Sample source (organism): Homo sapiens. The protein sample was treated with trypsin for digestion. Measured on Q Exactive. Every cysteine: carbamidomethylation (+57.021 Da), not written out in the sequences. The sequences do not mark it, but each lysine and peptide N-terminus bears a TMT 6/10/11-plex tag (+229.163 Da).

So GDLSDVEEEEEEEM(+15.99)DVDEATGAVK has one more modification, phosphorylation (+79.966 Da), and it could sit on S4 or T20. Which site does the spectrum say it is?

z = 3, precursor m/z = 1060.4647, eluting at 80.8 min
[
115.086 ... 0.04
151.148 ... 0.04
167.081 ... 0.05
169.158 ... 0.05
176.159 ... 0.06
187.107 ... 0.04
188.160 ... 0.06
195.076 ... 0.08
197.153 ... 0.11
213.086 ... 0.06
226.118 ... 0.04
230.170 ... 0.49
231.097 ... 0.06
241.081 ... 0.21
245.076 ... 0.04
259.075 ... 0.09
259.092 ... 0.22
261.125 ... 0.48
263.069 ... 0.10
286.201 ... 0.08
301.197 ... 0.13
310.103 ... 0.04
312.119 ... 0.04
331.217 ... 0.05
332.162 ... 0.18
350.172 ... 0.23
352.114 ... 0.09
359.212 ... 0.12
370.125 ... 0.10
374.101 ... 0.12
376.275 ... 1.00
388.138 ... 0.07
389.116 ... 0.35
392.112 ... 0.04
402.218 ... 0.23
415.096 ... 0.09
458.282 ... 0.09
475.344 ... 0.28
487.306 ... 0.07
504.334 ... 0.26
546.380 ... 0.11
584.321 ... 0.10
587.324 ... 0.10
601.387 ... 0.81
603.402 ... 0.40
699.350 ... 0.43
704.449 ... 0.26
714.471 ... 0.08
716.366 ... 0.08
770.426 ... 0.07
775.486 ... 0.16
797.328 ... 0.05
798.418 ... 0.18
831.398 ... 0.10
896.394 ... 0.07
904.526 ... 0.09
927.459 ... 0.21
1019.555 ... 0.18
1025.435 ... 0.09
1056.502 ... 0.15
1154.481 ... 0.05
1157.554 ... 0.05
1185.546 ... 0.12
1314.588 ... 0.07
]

Putting the modification on S4 matches y5 at 704.449, y6 at 775.486 and y8 at 1019.555; putting it on T20 does not. S4 carries the modification: GDLS(+79.97)DVEEEEEEEM(+15.99)DVDEATGAVK.

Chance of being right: 99%
Marked peaks: 376.275 = y1, 475.344 = y2, 546.380 = y3, 603.402 = y4, 704.449 = y5, 775.486 = y6, 904.526 = y7, 1019.555 = y8, 402.218 = b2, 797.328 = b5, 896.394 = b6, 1025.435 = b7, 1154.481 = b8, 584.321 = b4-H3PO4, 699.350 = b5-H3PO4, 798.418 = b6-H3PO4, 927.459 = b7-H3PO4, 1056.502 = b8-H3PO4, 1185.546 = b9-H3PO4, 1314.588 = b10-H3PO4, 487.306 = a3, 231.097 = internal-EE-CO, 241.081 = internal-EE-H2O, 245.076 = internal-DE, 259.092 = internal-EE, 263.069 = internal-M(+15.99)D, 370.125 = internal-EEE-H2O, 374.101 = internal-EM(+15.99)D-H2O, 388.138 = internal-EEE, 392.112 = internal-EM(+15.99)D, 230.170 = whole tag